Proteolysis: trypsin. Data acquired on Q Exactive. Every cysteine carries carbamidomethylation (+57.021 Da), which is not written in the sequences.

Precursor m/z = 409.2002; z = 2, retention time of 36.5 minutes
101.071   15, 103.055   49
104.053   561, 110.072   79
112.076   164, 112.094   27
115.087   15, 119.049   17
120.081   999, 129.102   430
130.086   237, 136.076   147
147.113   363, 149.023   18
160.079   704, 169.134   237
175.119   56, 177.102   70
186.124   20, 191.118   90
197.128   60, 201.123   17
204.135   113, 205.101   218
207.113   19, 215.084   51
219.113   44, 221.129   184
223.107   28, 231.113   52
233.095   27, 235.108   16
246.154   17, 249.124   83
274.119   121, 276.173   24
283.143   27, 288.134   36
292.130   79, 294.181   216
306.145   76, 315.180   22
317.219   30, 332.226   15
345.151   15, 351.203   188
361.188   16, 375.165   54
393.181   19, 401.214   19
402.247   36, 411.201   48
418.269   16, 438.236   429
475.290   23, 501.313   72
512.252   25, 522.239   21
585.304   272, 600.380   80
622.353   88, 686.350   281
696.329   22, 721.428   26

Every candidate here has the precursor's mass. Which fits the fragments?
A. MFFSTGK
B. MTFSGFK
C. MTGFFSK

Choice B, MTFSGFK. b and y ions matched in the spectrum: 3 for A, 7 for B and 4 for C.

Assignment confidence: high
Fragment matches:
104.05  imm. M
120.08  imm. F
129.10  y1-H2O+
130.09  y1-NH3+
147.11  y1+
205.10  a2+
207.11  int(FS-CO)
215.08  b2-H2O+
221.13  int(TF-CO)
231.11  int(TF-H2O)
233.10  b2+
235.11  int(FS)
249.12  int(TF)
274.12  int(FSG-H2O)
276.17  y2-H2O+
292.13  int(FSG)
294.18  y2+
351.20  y3+
438.24  y4+
585.30  y5+
686.35  y6+